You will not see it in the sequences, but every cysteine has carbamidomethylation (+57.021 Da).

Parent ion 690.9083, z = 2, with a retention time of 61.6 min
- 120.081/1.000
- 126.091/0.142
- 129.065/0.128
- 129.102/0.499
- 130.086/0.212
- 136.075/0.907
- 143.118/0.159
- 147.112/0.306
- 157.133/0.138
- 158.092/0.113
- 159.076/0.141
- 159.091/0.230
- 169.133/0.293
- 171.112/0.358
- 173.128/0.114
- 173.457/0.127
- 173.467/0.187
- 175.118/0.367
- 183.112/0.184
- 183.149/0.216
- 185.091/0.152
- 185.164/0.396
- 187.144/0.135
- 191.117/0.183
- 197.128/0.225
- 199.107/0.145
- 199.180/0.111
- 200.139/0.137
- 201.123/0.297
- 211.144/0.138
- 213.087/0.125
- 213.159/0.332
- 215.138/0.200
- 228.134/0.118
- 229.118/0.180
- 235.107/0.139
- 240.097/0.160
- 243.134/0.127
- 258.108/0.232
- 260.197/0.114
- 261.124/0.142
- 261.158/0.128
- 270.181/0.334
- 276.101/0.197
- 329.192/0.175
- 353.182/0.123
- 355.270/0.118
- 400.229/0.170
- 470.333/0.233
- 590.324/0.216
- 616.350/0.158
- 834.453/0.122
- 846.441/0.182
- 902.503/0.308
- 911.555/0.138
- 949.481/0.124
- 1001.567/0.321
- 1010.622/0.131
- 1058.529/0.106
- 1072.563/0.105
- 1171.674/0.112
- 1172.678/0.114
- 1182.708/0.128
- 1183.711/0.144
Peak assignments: 129.102 (y1-H2O); 130.086 (y1-NH3); 147.112 (y1); 240.097 (b2-H2O); 258.108 (b2); 260.197 (y2); 353.182 (b3-H2O); 355.270 (y3-H2O); 470.333 (y4); 911.555 (y8); 1010.622 (y9)
Best hit: EQLVELAQPLLK (highly likely)
Modifications: none
Monoisotopic mass: 1379.8024 Da
Precursor error: -0.3 ppm
Explained intensity: 17%
Cleavages seen: 6 of 11
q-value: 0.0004
Neutral mass: 1379.802 Da

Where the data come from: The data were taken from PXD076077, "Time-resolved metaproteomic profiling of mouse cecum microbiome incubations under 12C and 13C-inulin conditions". Enzyme: trypsin. The measurements used Orbitrap Fusion as the mass spectrometer and HCD for fragmentation.